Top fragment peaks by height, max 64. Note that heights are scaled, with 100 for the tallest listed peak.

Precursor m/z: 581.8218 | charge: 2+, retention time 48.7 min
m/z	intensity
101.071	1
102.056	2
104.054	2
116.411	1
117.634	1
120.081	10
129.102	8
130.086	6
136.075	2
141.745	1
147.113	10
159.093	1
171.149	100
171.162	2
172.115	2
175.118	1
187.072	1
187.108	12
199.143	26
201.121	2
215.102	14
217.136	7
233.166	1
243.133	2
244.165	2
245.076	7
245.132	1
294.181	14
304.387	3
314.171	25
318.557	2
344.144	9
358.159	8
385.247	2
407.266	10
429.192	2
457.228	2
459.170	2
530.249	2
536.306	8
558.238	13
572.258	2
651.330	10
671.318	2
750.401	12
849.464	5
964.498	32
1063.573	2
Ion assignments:
- 102.056: Imm-E
- 120.081: Imm-F
- 129.102: y1-H2O+
- 130.086: y1-NH3+
- 147.113: y1+
- 171.149: a2+
- 187.108: internal-VD-CO
- 199.143: b2+
- 215.102: internal-VD
- 243.133: internal-EL
- 245.076: internal-DE
- 294.181: y2+
- 314.171: b3+
- 344.144: internal-VDE
- 358.159: internal-DEL
- 407.266: y3+
- 457.228: internal-VDEL
- 536.306: y4+
- 651.330: y5+
- 750.401: y6+
- 849.464: y7+
- 964.498: y8+
- 1063.573: y9+
First choice: VVDVVDELFK (confidence 99%)
PTMs: none | Monoisotopic mass: 1161.6281 Da | Precursor mass error: +0.8 ppm | Explained intensity: 85% | Backbone bonds with an ion: 9 of 9 | Neutral mass: 1161.629 Da | Residues whose order the peaks leave open: none

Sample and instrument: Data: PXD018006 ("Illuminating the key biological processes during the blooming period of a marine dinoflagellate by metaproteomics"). The specimen is from Prorocentrum donghaiense. Sample details: material: cells (field phytoplankton); setting: coastal sea, dinoflagellate bloom area; extract: tryptic peptides, high-pH reversed-phase fraction. Proteins were digested with trypsin. Fragment spectra were generated by HCD and measured on Q Exactive HF.